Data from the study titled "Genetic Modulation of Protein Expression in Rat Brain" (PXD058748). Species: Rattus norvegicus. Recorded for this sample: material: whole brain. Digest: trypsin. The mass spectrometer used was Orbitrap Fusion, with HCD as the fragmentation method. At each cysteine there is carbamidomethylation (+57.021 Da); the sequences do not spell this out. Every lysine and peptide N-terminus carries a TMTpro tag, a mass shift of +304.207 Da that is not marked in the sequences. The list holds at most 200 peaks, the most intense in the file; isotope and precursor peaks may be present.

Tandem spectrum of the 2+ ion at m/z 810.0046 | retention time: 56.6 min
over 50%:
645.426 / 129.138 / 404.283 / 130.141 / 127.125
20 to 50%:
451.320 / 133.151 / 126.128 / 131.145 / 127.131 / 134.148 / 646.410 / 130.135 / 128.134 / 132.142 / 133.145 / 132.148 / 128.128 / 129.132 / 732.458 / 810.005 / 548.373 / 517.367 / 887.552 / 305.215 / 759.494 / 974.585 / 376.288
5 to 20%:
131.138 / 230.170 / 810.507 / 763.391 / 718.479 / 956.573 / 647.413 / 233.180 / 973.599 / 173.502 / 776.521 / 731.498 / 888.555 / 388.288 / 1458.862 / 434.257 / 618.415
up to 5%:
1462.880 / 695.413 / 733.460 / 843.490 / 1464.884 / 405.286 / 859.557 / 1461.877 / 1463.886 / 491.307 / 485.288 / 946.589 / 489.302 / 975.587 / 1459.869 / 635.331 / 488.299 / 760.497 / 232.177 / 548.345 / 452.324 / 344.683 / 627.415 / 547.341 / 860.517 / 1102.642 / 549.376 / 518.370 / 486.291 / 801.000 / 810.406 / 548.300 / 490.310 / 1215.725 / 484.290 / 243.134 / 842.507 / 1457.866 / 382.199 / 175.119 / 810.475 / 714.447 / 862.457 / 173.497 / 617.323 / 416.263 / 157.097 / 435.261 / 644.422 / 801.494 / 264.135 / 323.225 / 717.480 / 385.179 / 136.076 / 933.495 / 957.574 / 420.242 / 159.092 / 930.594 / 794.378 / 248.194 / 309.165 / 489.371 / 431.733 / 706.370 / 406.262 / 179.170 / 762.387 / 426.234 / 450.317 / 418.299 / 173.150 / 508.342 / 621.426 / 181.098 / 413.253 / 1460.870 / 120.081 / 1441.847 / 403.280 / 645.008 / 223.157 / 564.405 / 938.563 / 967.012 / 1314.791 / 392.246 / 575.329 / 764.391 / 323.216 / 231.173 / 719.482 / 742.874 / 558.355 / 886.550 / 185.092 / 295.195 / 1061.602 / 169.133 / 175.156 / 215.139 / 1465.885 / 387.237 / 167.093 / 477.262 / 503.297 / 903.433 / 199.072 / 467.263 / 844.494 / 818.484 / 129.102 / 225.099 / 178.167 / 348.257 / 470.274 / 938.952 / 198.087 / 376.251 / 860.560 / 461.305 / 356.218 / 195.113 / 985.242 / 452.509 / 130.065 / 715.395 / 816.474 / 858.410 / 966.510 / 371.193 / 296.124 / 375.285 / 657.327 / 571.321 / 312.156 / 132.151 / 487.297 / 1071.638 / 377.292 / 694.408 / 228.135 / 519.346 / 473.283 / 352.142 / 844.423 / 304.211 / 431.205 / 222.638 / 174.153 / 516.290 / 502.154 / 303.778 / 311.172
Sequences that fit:
1) VLELQSPPK (0.99)
Modified residues: only the fixed ones | Chemical formula: C62[13C]14H129N13[15N]4O20 | Share of listed intensity explained: 81% | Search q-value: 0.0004 | Source protein: Protein unc-13 homolog C (Unc13c, Q62770) | Residues: 1519-1527 | Organism: Rattus norvegicus | Precursor neutral mass: 1617.995 Da
Interpreted peaks:
m/z 126.128: reporter
m/z 127.125: reporter
m/z 127.131: reporter
m/z 128.128: reporter
m/z 128.134: reporter
m/z 129.132: reporter
m/z 129.138: reporter
m/z 130.135: reporter
m/z 130.141: reporter
m/z 131.138: reporter
m/z 131.145: reporter
m/z 132.142: reporter
m/z 132.148: reporter
m/z 132.151: reporter
m/z 133.145: reporter
m/z 133.151: reporter
m/z 134.148: reporter
m/z 157.097: internal SP-28
m/z 185.092: internal SP
m/z 195.113: internal PP
m/z 215.139: internal LE-28
m/z 243.134: internal LE
m/z 305.215: whole tag
m/z 356.218: internal LEL
m/z 371.193: internal ELQ
m/z 376.288: a(1)
m/z 377.292: a(1)+i
m/z 404.283: b(1)
m/z 405.286: b(1)+i
m/z 426.234: internal LQSP
m/z 451.320: y(1)
m/z 452.324: y(1)+i
m/z 489.371: a(2)
m/z 517.367: b(2)
m/z 518.370: b(2)+i
m/z 548.373: y(2)
m/z 549.376: y(2)+i
m/z 618.415: a(3)
m/z 627.415: y(3)-18
m/z 645.426: y(3)
m/z 646.410: b(3)
m/z 647.413: b(3)+i
m/z 714.447: y(4)-18
m/z 731.498: a(4)
m/z 732.458: y(4)
m/z 733.460: y(4)+i
m/z 759.494: b(4)
m/z 760.497: b(4)+i
m/z 801.000: prec-18(2+)
m/z 810.005: prec(2+)
m/z 810.507: prec(2+)+i
m/z 842.507: y(5)-18
m/z 843.490: y(5)-17
m/z 844.494: y(5)-17+i
m/z 859.557: a(5)
m/z 860.517: y(5)
m/z 860.560: a(5)+i
m/z 887.552: b(5)
m/z 888.555: b(5)+i
m/z 946.589: a(6)
m/z 956.573: b(6)-18
m/z 957.574: b(6)-18+i
m/z 973.599: y(6)
m/z 974.585: b(6)
m/z 975.587: b(6)+i
m/z 1071.638: b(7)
m/z 1102.642: y(7)
m/z 1215.725: y(8)